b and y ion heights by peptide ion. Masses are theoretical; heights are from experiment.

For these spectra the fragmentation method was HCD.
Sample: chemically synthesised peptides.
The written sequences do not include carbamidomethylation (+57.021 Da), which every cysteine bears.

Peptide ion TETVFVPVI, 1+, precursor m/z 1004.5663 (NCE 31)
231.098[2722] b2
231.170[712] y2
328.223[9999] y3
332.145[4731] b3
427.292[2057] y4
431.214[5327] b4
578.282[5048] b5
677.350[1339] b6

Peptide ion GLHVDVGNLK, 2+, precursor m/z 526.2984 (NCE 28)
147.113[1261] y1
171.113[303] b2
260.197[320] y2
308.172[3332] b3
407.240[884] b4
431.261[473] y4
441.246[9999] y8²⁺
522.267[832] b5
530.330[1091] y5
621.336[493] b6
645.357[2295] y6
744.425[3352] y7
792.400[692] b8
881.484[531] y8
905.484[469] b9

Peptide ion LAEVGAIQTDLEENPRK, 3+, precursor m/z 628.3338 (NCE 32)
147.113[1477] y1
185.128[9999] b2
303.214[174] y2
314.171[5922] b3
322.180[144] y5²⁺
400.267[2230] y3
413.239[382] b4
443.243[603] y7²⁺
470.261[438] b5
500.757[209] y8²⁺
514.310[2389] y4
541.298[567] b6
551.280[1211] y9²⁺
615.310[3322] y10²⁺
643.352[2676] y5
671.852[3293] y11²⁺
707.370[1459] y12²⁺
735.881[9306] y13²⁺
772.395[2795] y6
785.415[4099] y14²⁺
849.936[2264] y15²⁺
885.455[4602] y16²⁺
885.479[4602] y7
1000.506[2553] y8
1101.553[5458] y9
1229.612[3354] y10
1342.696[914] y11
1413.733[141] y12
1470.755[427] y13

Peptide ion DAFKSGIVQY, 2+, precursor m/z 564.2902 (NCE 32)
182.081[9999] y1
187.071[2785] b2
303.648[29] b6²⁺
310.140[3506] y2
334.140[1431] b3
360.190[215] b7²⁺
409.208[461] y3
409.724[171] b8²⁺
462.235[746] b4
473.753[42] b9²⁺
549.267[897] b5
579.314[46] y5
606.288[2053] b6
666.346[110] y6
719.372[7255] b7
794.441[871] y7
818.441[3051] b8
941.509[664] y8
946.499[701] b9

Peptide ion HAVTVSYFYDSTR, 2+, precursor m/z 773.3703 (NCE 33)
175.119[928] y1
209.103[9999] b2
276.167[225] y2
308.172[1964] b3
363.199[2817] y3
409.219[890] b4
478.226[297] y4
508.288[480] b5
595.320[179] b6
641.289[417] y5
758.383[128] b7
788.357[901] y6
905.452[219] b8
951.421[913] y7
1038.453[3527] y8
1137.521[1699] y9
1183.542[128] b10
1238.569[4253] y10
1337.637[5214] y11
1408.674[2434] y12

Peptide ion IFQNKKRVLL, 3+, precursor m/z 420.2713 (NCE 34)
132.102[1412] y1
245.186[530] y2
261.160[272] b2
378.776[294] y6²⁺
435.798[1470] y7²⁺
458.280[128] b7²⁺
499.827[1114] y8²⁺
500.355[1632] y4
507.814[1948] b8²⁺
564.356[421] b9²⁺
573.361[9999] y9²⁺
628.450[3410] y5
756.545[1514] y6
870.588[4282] y7
998.647[256] y8

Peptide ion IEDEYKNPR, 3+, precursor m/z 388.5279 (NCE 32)
136.589[32] y2²⁺
175.119[2639] y1
243.134[737] b2
257.658[749] y4²⁺
272.172[9008] y2
339.190[3230] y5²⁺
358.161[435] b3
386.215[9999] y3
403.711[958] y6²⁺
461.225[3274] y7²⁺
487.203[108] b4
514.310[9770] y4
525.746[2761] y8²⁺
650.267[209] b5
677.373[6493] y5
806.416[2084] y6
921.442[681] y7